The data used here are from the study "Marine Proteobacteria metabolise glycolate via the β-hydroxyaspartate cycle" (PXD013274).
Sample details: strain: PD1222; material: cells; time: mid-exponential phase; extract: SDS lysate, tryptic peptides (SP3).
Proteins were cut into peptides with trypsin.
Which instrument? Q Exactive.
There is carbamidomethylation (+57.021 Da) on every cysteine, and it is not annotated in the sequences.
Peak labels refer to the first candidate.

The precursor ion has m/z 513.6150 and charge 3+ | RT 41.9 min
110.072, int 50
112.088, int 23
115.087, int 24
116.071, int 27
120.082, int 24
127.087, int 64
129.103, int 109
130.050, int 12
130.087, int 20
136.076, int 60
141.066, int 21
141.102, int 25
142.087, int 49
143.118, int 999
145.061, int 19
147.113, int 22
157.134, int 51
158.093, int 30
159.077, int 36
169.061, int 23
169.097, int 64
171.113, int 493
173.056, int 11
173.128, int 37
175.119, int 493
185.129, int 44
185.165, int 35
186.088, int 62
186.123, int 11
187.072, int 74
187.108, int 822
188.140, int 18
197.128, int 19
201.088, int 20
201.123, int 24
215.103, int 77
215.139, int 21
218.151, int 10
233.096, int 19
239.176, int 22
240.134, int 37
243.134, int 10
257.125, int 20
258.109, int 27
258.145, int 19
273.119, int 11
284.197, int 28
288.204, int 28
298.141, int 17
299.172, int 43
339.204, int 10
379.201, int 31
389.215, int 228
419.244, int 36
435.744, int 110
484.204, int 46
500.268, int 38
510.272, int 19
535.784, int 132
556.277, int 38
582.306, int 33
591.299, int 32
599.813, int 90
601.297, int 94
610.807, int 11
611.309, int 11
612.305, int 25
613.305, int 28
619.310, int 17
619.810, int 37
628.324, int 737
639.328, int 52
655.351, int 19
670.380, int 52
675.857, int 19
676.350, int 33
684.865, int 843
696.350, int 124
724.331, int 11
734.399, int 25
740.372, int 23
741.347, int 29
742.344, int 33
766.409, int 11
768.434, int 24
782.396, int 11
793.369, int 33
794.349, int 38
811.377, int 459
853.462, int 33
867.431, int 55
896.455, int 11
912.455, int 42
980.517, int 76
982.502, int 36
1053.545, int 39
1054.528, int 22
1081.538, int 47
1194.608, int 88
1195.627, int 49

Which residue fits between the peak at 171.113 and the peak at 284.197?
A gap of 113.084 fits leucine or isoleucine (L/I), residue mass 113.084.

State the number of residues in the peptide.
A total of 14 residues.

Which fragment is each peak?
y1 at 175.119 | y3 at 389.215 | y5 at 601.297 | y6++ at 379.201 | y7++ at 435.744 | y8++ at 500.268 | y9++ at 535.784 | y10++ at 599.813 | y11++ at 628.324 | y12++ at 684.865 | y13++ at 734.399 | b2 at 171.113 | b3 at 284.197 | y1-NH3 at 158.093 | y2-NH3 at 273.119 | y6-NH3 at 740.372 | y8-NH3 at 982.502 | y10-NH3++ at 591.299 | y11-NH3++ at 619.810 | y12-H2O++ at 675.857 | y12-NH3++ at 676.350 | a2 at 143.118 | int(GQ) at 186.088 | int(DV-CO) at 187.108 | int(AE) at 201.088 | int(DV) at 215.103 | int(EI-CO) at 215.139 | int(EI) at 243.134 | int(GQA) at 257.125 | int(LGQ) at 299.172 | Imm-R-NH3 at 112.088

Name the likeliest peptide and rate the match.
#1 AVLGQAEIRPDVDR (99%)

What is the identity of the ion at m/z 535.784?
Ion: y9++. m/z: 535.784. Corresponds to the last 9 residues (AEIRPDVDR), charge 2+.

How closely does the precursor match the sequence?
The theoretical m/z is 513.6144, which gives an error of +1.2 ppm.

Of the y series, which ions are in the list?
y1, y3, y5, y6, y7, y8, y9, y10, y11, y12 and y13.

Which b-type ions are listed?
b2 and b3.